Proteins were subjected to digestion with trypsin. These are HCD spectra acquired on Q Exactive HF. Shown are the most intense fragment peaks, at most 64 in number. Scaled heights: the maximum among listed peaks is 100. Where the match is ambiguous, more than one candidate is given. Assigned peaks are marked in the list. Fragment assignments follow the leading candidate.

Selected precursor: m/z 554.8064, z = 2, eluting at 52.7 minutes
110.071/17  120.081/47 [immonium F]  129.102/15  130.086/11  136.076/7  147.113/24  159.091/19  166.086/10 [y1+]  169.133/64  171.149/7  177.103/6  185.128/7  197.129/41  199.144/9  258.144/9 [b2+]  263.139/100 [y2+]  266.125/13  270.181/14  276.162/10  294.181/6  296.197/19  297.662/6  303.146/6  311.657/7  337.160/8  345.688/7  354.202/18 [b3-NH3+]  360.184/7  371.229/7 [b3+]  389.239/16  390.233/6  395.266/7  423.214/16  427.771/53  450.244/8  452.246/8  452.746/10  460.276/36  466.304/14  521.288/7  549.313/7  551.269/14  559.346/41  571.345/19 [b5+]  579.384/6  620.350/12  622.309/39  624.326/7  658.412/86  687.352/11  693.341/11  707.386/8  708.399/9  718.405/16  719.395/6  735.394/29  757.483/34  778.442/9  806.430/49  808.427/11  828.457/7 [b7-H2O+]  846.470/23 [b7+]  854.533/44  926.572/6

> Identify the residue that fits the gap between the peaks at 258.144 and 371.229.
Difference 113.085, in line with leucine or isoleucine (L/I) (residue mass 113.084).

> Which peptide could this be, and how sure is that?
KEITVFQPF
Assignment confidence: near certain, 99%

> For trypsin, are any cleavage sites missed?
missed=1; after K1.

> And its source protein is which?
Alpha-2-macroglobulin (SMAX5B_008390, A0A2U9B3I5), residues 803 to 811 (shared; other genes: 2).

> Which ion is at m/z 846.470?
m/z: 846.470 | Ion: b7+ | Description: the first 7 residues (KEITVFQ), charge 1+